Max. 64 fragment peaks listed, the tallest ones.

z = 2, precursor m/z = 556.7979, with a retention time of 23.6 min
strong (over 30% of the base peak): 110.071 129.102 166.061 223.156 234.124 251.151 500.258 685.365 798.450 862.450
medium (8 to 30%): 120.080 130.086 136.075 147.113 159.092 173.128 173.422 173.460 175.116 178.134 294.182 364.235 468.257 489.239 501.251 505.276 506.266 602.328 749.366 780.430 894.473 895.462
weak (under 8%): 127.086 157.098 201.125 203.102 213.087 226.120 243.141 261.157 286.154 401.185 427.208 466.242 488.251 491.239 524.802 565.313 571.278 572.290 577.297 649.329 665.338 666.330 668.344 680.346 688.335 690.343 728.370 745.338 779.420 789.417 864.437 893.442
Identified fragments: 798.45: y7-CH4SO, 251.15: b2, 500.26: y8++, 685.37: y6-CH4SO, 862.45: y7, 110.07: H immonium, 223.16: a2, 468.26: y8-CH4SO++, 175.12: y1, 749.37: y6, 364.24: b3, 602.33: y5, 489.24: y4, 524.80: p-CH4SO++
Suggested sequence: IHLM(+15.99)LENAR
P(correct): 0.99
Also possible: none
Modified residues: oxidation on M4
Theoretical neutral mass: 1111.5808 Da
Precursor mass error: +0.4 ppm
Observed mass: 1111.581 Da
Stretches of unproven order: E6-A8

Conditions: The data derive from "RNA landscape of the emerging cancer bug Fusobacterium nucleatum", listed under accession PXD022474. The analysed material came from Fusobacterium nucleatum subsp. nucleatum ATCC 23726. The sample: strain: ATCC 23726. The proteins underwent trypsin digestion. Measured on Orbitrap Fusion (HCD).